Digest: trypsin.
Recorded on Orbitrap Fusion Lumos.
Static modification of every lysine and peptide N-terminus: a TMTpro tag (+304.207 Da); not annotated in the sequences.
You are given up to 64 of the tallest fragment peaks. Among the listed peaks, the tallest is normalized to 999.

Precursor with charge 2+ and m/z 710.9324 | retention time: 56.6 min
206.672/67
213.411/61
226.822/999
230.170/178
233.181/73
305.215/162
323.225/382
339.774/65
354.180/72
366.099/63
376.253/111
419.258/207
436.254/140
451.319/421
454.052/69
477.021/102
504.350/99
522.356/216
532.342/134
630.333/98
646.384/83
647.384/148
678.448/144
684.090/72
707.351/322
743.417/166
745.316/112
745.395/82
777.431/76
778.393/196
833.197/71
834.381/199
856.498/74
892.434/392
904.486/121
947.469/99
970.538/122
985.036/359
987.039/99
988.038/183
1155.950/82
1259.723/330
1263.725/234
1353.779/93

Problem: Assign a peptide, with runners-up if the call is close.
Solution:
1. MGHLLNK 95%

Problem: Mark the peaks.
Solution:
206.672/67 unknown
213.411/61 unknown
226.822/999 unknown
230.170/178 unknown
233.181/73 unknown
305.215/162 whole tag
323.225/382 unknown
339.774/65 unknown
354.180/72 unknown
366.099/63 unknown
376.253/111 unknown
419.258/207 unknown
436.254/140 b1
451.319/421 y1
454.052/69 unknown
477.021/102 unknown
504.350/99 unknown
522.356/216 unknown
532.342/134 unknown
630.333/98 b3
646.384/83 unknown
647.384/148 unknown
678.448/144 y3
684.090/72 unknown
707.351/322 unknown
743.417/166 b4
745.316/112 unknown
745.395/82 unknown
777.431/76 unknown
778.393/196 unknown
833.197/71 unknown
834.381/199 unknown
856.498/74 b5
892.434/392 unknown
904.486/121 unknown
947.469/99 unknown
970.538/122 b6
985.036/359 unknown
987.039/99 unknown
988.038/183 unknown
1155.950/82 unknown
1259.723/330 unknown
1263.725/234 unknown
1353.779/93 unknown